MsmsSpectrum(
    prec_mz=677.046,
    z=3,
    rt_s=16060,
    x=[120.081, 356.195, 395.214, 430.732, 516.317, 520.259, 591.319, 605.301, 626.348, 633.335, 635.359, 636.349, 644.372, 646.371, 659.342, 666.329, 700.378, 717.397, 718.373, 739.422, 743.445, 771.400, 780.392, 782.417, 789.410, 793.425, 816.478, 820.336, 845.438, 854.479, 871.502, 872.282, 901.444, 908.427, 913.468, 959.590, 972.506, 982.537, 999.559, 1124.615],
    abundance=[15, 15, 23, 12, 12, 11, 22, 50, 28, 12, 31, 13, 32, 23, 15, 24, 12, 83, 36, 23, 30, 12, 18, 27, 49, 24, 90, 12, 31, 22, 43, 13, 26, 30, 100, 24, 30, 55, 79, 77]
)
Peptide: LM[Oxidation]STGVIAAAVQQVQQAVAK
Certainty: 0.90
Other contenders: none close
Modifications: oxidation on M2
Calculated monoisotopic mass: 2028.1038 Da
Cleavages seen: 8 of 19
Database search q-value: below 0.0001
Measured neutral mass: 2028.116 Da
Order not fixed by the main ion series: L1-V6, A9-V11, Q16-K20
Interpreted peaks: 913.468 b10-H2O, 999.559 y9, 982.537 y9-NH3, 605.301 b6, 789.410 b8, 871.502 y8, 718.373 b7, 644.372 y6, 743.445 y7, 854.479 y8-NH3, 356.195 internal VQQ, 516.317 y5, 771.400 b8-H2O, 700.378 b7-H2O

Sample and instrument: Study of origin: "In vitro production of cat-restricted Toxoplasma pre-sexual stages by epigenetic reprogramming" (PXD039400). Species listed for the study: Homo sapiens and Toxoplasma gondii RH. Sample conditions: strain: RH AP2XII-1 mAID / AP2XI-2 mAID; material: infected human foreskin fibroblast cells; genotype: AP2XII-1 and AP2XI-2 conditional double knockdown (auxin-inducible degron); treatment: indole-3-acetic acid (AP2 depletion); time: 48 h; medium: DMEM with 10% fetal bovine serum. The proteins were cleaved with trypsin. The peptides were measured on Q Exactive HF.